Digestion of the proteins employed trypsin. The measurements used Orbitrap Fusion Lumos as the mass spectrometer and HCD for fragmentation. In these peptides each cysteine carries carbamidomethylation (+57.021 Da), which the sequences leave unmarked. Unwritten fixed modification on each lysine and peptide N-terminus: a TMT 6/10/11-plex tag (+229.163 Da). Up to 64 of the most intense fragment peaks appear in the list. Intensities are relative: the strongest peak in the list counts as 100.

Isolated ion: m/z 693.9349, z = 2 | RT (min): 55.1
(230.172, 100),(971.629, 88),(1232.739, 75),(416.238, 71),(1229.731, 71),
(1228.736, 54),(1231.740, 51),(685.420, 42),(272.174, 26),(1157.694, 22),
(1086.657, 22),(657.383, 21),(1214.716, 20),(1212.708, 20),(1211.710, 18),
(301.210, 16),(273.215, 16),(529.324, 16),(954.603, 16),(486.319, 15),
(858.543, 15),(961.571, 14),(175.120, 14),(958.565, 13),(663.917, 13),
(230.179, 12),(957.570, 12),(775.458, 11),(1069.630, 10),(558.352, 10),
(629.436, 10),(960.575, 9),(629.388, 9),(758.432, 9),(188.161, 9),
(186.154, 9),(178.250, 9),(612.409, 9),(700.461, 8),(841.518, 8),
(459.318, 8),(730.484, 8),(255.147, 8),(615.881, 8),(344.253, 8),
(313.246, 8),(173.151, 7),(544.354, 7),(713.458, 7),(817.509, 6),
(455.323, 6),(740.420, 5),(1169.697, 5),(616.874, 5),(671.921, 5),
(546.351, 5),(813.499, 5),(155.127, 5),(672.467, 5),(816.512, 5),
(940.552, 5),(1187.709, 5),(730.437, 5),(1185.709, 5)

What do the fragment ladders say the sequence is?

Taking the precursor at m/z 693.9349 with its charge of 2+, we get a neutral mass of 1385.855 Da.

Reading the y ions from the C-terminus, with water plus a proton (19.018) as the start:
y1 175.120: +156.102 = R
y2 272.174: +97.054 = P
y3 629.436: +357.262 = K(+229.16)
y4 730.484: +101.048 = T
y5 858.543: +128.059 = Q
y6 971.629: +113.086 = L/I
y7 1086.657: +115.028 = D
Beyond the last y ion, up to the whole peptide (MH+): 300.21 = A with the terminal +229.16

From a start of one proton (1.007), the b ions read from the N-terminal end:
b1 301.210: +300.203 = A with the terminal +229.16
b2 416.238: +115.028 = D
b3 529.324: +113.086 = L/I
b4 657.383: +128.059 = Q
b5 758.432: +101.049 = T
Step from the last b ion to MH+ less water: 610.42 = a gap that this step does not resolve

The match is ADLQTKPR (calculated mass 1385.840 Da). The mass differences alone cannot distinguish L from I.

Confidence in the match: 99%
Interpreted peaks:
175.120 y1
272.174 y2
629.436 y3
730.484 y4
858.543 y5
971.629 y6
486.319 y6++
1086.657 y7
301.210 b1
416.238 b2
529.324 b3
657.383 b4
758.432 b5
558.352 b6++
255.147 y2-NH3
612.409 y3-NH3
713.458 y4-NH3
841.518 y5-NH3
954.603 y6-NH3
1069.630 y7-NH3
740.420 b5-H2O
273.215 a1
629.388 a4
730.437 a5
685.420 prec-NH3++
455.323 internal-KP
459.318 internal-TK
700.461 internal-LQTK
230.172 cleaved tag